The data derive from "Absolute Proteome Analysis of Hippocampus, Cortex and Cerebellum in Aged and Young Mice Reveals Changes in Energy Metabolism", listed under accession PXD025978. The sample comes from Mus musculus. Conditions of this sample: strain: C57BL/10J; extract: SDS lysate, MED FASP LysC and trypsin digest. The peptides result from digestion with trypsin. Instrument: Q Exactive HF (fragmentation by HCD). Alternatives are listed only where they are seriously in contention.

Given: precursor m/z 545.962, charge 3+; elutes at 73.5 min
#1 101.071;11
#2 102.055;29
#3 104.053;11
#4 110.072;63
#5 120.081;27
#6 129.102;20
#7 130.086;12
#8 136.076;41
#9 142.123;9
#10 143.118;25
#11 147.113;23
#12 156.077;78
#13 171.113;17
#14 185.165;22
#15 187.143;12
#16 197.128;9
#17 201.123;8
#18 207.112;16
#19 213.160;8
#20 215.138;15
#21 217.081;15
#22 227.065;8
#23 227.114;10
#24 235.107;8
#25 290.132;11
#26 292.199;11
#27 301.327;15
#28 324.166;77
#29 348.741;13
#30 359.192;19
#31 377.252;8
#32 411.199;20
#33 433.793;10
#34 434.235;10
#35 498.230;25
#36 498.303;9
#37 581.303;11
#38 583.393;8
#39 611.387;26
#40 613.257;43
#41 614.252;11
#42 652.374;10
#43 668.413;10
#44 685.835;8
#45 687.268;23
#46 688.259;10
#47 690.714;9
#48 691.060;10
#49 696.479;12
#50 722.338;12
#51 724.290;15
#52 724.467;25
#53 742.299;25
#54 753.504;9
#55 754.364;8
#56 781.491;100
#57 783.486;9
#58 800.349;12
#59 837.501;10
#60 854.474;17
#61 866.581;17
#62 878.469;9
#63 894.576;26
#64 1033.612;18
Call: LVRELLGLEDSSPAH
Estimated probability: 99%
Runners-up: none
Mods: none; Molecular formula: C71H118N20O24; Monoisotopic mass: 1634.8628 Da; From protein: PiggyBac transposable element-derived protein 5 (Pgbd5, D3YZI9); Residues: 509-523; Protein's organism: Mus musculus; Observed mass: 1634.864 Da
Matched peaks:
#1 101.071;11 [?]
#2 102.055;29 [immonium E]
#3 104.053;11 [?]
#4 110.072;63 [immonium H]
#5 120.081;27 [?]
#6 129.102;20 [?]
#7 130.086;12 [?]
#8 136.076;41 [?]
#9 142.123;9 [?]
#10 143.118;25 [int LG-CO]
#11 147.113;23 [?]
#12 156.077;78 [y1]
#13 171.113;17 [int LG]
#14 185.165;22 [a2]
#15 187.143;12 [?]
#16 197.128;9 [?]
#17 201.123;8 [?]
#18 207.112;16 [?]
#19 213.160;8 [b2]
#20 215.138;15 [?]
#21 217.081;15 [?]
#22 227.065;8 [?]
#23 227.114;10 [y2]
#24 235.107;8 [?]
#25 290.132;11 [?]
#26 292.199;11 [?]
#27 301.327;15 [?]
#28 324.166;77 [y3]
#29 348.741;13 [?]
#30 359.192;19 [?]
#31 377.252;8 [?]
#32 411.199;20 [y4]
#33 433.793;10 [?]
#34 434.235;10 [?]
#35 498.230;25 [y5]
#36 498.303;9 [b4]
#37 581.303;11 [?]
#38 583.393;8 [a5]
#39 611.387;26 [b5]
#40 613.257;43 [y6]
#41 614.252;11 [?]
#42 652.374;10 [?]
#43 668.413;10 [?]
#44 685.835;8 [?]
#45 687.268;23 [?]
#46 688.259;10 [?]
#47 690.714;9 [?]
#48 691.060;10 [?]
#49 696.479;12 [a6]
#50 722.338;12 [?]
#51 724.290;15 [y7-H2O]
#52 724.467;25 [b6]
#53 742.299;25 [y7]
#54 753.504;9 [?]
#55 754.364;8 [?]
#56 781.491;100 [b7]
#57 783.486;9 [?]
#58 800.349;12 [?]
#59 837.501;10 [?]
#60 854.474;17 [?]
#61 866.581;17 [a8]
#62 878.469;9 [?]
#63 894.576;26 [b8]
#64 1033.612;18 [?]